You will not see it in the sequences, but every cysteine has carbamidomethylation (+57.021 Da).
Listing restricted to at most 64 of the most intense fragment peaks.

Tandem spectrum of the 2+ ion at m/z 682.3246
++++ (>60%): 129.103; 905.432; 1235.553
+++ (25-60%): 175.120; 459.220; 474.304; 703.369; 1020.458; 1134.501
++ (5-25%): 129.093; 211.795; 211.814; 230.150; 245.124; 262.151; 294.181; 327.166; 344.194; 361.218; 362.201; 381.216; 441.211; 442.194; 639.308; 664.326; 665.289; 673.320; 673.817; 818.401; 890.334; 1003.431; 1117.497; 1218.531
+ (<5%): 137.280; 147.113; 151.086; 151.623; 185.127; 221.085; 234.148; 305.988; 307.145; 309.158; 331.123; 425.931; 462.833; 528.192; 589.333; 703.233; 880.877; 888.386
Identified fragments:
* 175.120 = y1
* 230.150 = b2
* 245.124 = y2-NH3
* 262.151 = y2
* 327.166 = b3-NH3
* 331.123 = internal TNN[+0.9840]
* 344.194 = b3
* 361.218 = y3
* 441.211 = b4-H2O
* 442.194 = b4-NH3
* 459.220 = b4
* 474.304 = y4
* 589.333 = y5
* 673.320 = parent-H2O(2+)
* 673.817 = parent-NH3(2+)
* 703.369 = y6
* 818.401 = y7
* 905.432 = y8
* 1003.431 = b9
* 1020.458 = y9
* 1134.501 = y10
* 1218.531 = y11-NH3
* 1235.553 = y11
Peptide matches:
1) KTNN[+0.9840]SDNDLVSR	high
Chemical formula: C53H90N18O24
Calculated mass: 1362.6375 Da
Mass error: -2.1 ppm
Share of listed intensity explained: 70%
Bond coverage: 11 of 11
Source protein: Uncharacterized protein (CD630_27520, Q183I7)
Residues: 194-205
Neutral mass: 1362.635 Da

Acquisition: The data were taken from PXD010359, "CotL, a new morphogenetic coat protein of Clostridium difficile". The specimen is from Clostridioides difficile 630. Sample conditions: strain: 630; material: spores; extract: total spore proteins, urea 8 M. The peptides result from digestion with trypsin. Fragmentation: HCD; instrument: Q Exactive HF.